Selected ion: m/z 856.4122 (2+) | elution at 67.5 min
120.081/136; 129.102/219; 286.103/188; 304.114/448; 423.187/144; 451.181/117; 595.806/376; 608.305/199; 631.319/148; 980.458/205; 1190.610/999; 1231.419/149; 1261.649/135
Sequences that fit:
* STDFAPIKEDFGQEK | fairly high
Theoretical neutral mass: 1710.8101 Da
Error: -0.1 ppm
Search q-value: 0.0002
Protein: Microtubule-associated protein 1B (MAP1B, P46821)
Taxon: Homo sapiens
Neutral mass: 1710.810 Da
Residues the ladder does not order: S1-D3, P6-I7, K8-D10, F11-K15
Peak assignments: 120.081 immonium F, 129.102 y1-H2O, 286.103 b3-H2O, 304.114 b3, 423.187 a4, 451.181 b4, 595.806 y10²⁺, 608.305 y5, 631.319 y11²⁺, 980.458 y8, 1190.610 y10, 1261.649 y11

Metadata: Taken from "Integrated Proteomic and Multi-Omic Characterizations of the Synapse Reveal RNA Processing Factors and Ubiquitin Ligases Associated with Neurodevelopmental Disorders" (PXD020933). Species listed for the study: Homo sapiens and Mus musculus. Digestion protease: trypsin. Acquisition: HCD on Q Exactive.